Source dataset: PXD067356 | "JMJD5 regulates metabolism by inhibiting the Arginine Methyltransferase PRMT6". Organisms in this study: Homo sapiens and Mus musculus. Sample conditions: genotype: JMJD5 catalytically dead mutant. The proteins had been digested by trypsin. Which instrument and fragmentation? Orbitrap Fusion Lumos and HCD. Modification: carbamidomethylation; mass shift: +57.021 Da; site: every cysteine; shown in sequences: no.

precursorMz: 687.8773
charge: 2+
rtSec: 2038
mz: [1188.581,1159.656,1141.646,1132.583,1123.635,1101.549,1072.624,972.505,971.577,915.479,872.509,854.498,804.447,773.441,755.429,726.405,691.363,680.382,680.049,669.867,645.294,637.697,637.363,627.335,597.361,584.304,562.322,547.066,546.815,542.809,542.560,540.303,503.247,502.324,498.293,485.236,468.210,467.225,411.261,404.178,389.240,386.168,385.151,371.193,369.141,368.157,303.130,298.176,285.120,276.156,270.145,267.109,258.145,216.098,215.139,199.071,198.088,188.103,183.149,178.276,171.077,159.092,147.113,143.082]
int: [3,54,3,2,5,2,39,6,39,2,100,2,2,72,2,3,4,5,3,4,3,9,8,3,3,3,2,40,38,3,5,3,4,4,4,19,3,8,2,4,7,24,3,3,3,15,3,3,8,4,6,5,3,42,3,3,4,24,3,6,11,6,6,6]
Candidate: NTSTVVSPSLLEK - 99%
Modified residues: none; Molecular formula: C59H103N15O22; Mass error: -0.1 ppm; Matched intensity: 67%; Bonds covered: 9 of 12; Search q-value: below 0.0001; From protein: Syntaxin-binding protein 4 (STXBP4, Q6ZWJ1); Residues whose order the peaks leave open: N1-T2, S7-S9
Peak assignments: 147.11 y1 | 276.16 y2 | 389.24 y3 | 502.32 y4 | 773.44 y7 | 872.51 y8 | 971.58 y9 | 1072.62 y10 | 1159.66 y11 | 216.10 b2 | 303.13 b3 | 404.18 b4 | 503.25 b5 | 258.15 y2-H2O | 755.43 y7-H2O | 854.50 y8-H2O | 1141.65 y11-H2O | 198.09 b2-H2O | 199.07 b2-NH3 | 285.12 b3-H2O | 386.17 b4-H2O | 485.24 b5-H2O | 584.30 b6-H2O | 188.10 a2 | 298.18 int PSL | 371.19 int VSPS | 411.26 int PSLL | 540.30 int PSLLE